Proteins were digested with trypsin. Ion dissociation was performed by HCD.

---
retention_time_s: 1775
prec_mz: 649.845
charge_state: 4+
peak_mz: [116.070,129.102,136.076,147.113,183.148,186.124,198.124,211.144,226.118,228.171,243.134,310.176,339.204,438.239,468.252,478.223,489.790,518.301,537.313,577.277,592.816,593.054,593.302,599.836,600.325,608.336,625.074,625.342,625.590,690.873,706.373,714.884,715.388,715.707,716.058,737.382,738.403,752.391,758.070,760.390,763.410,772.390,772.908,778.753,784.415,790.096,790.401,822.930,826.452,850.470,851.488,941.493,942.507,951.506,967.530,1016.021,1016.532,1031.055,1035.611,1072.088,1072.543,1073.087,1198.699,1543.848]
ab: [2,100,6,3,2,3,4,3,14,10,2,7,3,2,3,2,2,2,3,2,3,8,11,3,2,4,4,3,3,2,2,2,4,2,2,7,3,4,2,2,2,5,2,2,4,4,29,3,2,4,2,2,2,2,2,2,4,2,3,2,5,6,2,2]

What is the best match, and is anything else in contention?
VKPQLEEKTN(deam)ETYGKLEAVQYK - confident, 98%

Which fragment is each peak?
y(1)-18 at 129.102; immonium Y at 136.076; y(1) at 147.113; b(2)-17 at 211.144; b(2) at 228.171; y(2) at 310.176; b(6)-18^2 at 339.204; y(3) at 438.239; y(8)^2 at 489.790; y(9)^2 at 518.301; y(4) at 537.313; y(20)^4 at 593.054; y(20)^4 13C at 593.302; y(10)^2 at 599.836; y(5) at 608.336; y(21)^4 at 625.074; y(12)-17^2 at 706.373; y(12)^2 at 714.884; y(6) at 737.382; y(13)^2 at 772.390; y(20)^3 at 790.401; y(7) at 850.470; y(18)^2 at 1072.543